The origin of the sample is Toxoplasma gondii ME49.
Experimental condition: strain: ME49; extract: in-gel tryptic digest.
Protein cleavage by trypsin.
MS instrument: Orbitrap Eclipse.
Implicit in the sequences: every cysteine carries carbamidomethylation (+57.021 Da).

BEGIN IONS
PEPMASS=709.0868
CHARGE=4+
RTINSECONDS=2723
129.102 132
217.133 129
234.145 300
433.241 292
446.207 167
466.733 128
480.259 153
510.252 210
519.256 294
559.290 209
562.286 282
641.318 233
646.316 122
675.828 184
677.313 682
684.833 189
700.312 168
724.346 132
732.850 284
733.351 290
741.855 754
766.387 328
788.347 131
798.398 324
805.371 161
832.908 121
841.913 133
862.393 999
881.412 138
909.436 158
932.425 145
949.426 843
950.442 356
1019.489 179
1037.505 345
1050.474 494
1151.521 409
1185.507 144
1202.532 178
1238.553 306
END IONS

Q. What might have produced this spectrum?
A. DKHVTGAGPSSPFSNLSTTSGQDEAQSK (confidence 99%)

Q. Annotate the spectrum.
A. 129.102 (y1-H2O+), 234.145 (y2+), 433.241 (y4+), 446.207 (internal PFSN), 466.733 (b10-H2O++), 480.259 (b4+), 510.252 (b11-H2O++), 519.256 (b11++), 559.290 (internal PFSNL), 562.286 (y5+), 641.318 (b13++), 675.828 (b14-H2O++), 677.313 (y6+), 684.833 (b14++), 724.346 (y14-H2O++), 732.850 (b15-H2O++), 733.351 (y14++), 741.855 (b15++), 766.387 (b8+), 788.347 (y7-NH3+), 798.398 (b16++), 805.371 (y7+), 832.908 (b17-H2O++), 841.913 (b17++), 862.393 (y8+), 949.426 (y9+), 1019.489 (b11-H2O+), 1037.505 (b11+), 1050.474 (y10+), 1151.521 (y11+), 1238.553 (y12+)

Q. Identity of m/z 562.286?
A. The annotation at m/z 562.286 is y5+, which stands for the last 5 residues (EAQSK), charge 1+.

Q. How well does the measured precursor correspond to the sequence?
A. Calculation gives m/z 709.0863, hence an error of +0.7 ppm.